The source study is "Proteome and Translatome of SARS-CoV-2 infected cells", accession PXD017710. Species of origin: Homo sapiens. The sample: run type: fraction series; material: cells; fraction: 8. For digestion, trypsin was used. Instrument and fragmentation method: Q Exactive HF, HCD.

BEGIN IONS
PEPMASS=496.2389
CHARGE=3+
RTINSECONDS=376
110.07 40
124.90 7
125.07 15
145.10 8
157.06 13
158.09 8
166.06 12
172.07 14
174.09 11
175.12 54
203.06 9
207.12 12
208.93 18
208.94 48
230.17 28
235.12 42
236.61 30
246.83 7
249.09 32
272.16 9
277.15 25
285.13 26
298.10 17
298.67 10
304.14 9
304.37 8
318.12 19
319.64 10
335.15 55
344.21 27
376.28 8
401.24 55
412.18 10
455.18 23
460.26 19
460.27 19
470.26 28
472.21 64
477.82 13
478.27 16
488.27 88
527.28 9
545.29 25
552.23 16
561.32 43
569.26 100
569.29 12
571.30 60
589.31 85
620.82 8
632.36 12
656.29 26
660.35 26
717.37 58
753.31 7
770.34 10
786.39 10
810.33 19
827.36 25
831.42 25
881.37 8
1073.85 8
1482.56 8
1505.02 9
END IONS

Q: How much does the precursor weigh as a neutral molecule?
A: Applying (m/z − 1.00728) × 3 yields 1485.695 Da.

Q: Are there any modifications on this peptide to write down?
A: Yes, this peptide has a TMT 6/10/11-plex tag on the N-terminus and carbamidomethylation on C11.

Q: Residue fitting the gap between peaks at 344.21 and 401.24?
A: gap=57.03; residue=glycine (G); residue mass=57.02

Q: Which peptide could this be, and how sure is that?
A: (tmt)-NGSTAGNSPHC(cam)R [0.99]

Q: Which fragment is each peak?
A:
mz,ion
110.07,imm H
158.09,y1-NH3
172.07,int(GN)
175.12,y1
207.12,int(PH-CO)
230.17,cleaved tag
235.12,int(PH)
236.61,y3++
285.13,y4++
298.10,int(HC(cam))
318.12,y2-NH3
319.64,y5-H2O++
335.15,y2
344.21,b1
401.24,b2
455.18,y3-NH3
460.27,a3
470.26,b3-H2O
472.21,y3
488.27,b3
552.23,y4-NH3
561.32,a4
569.26,y4
571.30,b4-H2O
589.31,b4
632.36,a5
656.29,y5
660.35,b5
717.37,b6
753.31,y6-NH3
770.34,y6
810.33,y7-NH3
827.36,y7
831.42,b7
881.37,y8-NH3

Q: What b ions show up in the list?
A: b1, b2, b3, b4, b5, b6 and b7.

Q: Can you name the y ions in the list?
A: y1, y2, y3, y4, y5, y6 and y7.